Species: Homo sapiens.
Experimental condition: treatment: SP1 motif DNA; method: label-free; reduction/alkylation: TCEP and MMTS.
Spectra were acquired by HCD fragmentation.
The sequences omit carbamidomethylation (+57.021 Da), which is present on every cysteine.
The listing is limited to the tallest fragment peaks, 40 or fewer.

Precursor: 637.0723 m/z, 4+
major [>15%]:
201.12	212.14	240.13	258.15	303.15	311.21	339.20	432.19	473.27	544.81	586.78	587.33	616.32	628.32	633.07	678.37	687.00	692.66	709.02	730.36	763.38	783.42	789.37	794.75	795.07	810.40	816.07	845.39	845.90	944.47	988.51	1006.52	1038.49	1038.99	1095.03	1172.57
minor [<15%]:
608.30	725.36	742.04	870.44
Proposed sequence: VGTVIGSNKLEQM[+15.9949]PSKEDAIEHF
Confidence: 90%
Formula: C110H177N29O38S
Calculated mass: 2544.2530 Da
Precursor error: +2.8 ppm
Matched intensity: 52%
Backbone bonds with an ion: 9 of 22
Protein: Poly [ADP-ribose] polymerase 1 (PARP1, P09874)
Taxon: Homo sapiens
Precursor neutral mass: 2544.260 Da
Matched peaks: 201.12 [internal-TV], 240.13 [b_3-H2O], 258.15 [b_3], 303.15 [y_2], 339.20 [b_4-H2O], 432.19 [y_3], 586.78 [y_10++], 616.32 [y_5], 692.66 [y_18+++], 730.36 [y_19+++], 763.38 [y_20+++], 816.07 [y_22+++], 845.39 [y_14++], 1038.49 [y_18++], 1095.03 [y_19++], 1172.57 [y_10]